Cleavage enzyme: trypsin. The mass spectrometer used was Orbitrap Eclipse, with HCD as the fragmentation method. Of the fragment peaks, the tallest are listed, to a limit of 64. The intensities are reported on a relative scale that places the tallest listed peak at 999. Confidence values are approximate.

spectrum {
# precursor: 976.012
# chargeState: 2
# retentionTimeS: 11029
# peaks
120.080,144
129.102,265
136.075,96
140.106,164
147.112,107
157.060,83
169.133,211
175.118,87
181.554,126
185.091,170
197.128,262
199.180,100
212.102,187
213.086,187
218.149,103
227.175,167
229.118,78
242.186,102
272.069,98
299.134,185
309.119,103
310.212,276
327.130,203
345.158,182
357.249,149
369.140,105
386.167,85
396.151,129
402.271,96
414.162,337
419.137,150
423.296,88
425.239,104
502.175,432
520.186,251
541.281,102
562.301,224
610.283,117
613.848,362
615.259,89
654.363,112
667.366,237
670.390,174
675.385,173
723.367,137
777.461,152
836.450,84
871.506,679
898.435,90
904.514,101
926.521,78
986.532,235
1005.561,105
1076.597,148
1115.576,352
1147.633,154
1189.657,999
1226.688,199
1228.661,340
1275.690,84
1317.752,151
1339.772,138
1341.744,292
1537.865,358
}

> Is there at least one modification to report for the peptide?
Yes. Modification entry: carbamidomethylation on C14.

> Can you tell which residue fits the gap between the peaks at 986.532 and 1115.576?
The peaks are 129.044 apart, matching glutamate (E) with residue mass 129.043.

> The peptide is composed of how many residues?
Length: 18 residues.

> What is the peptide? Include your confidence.
DPNSPVLLEDPVLC[Carbamidomethyl]ALAK
Probability correct: 99%
Close rivals: none

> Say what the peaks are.
y1-H2O 129.102, y1 147.112, a2 185.091, b2 213.086, y2 218.149, a3 299.134, b3-H2O 309.119, internal-PVL 310.212, b3 327.130, internal-LC[Carbamidomethyl]A 345.158, a4 386.167, b4-H2O 396.151, y4 402.271, b4 414.162, internal-PVLL 423.296, internal-DPVL 425.239, internal-PVLC[Carbamidomethyl]A 541.281, y5 562.301, b6 610.283, internal-PVLC[Carbamidomethyl]AL 654.363, internal-PVLLED 667.366, y6 675.385, b7 723.367, b8 836.450, y8 871.506, y9 986.532, y10 1115.576, y11 1228.661, y12 1341.744, y14 1537.865

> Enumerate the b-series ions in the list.
b2, b3, b4, b6, b7 and b8.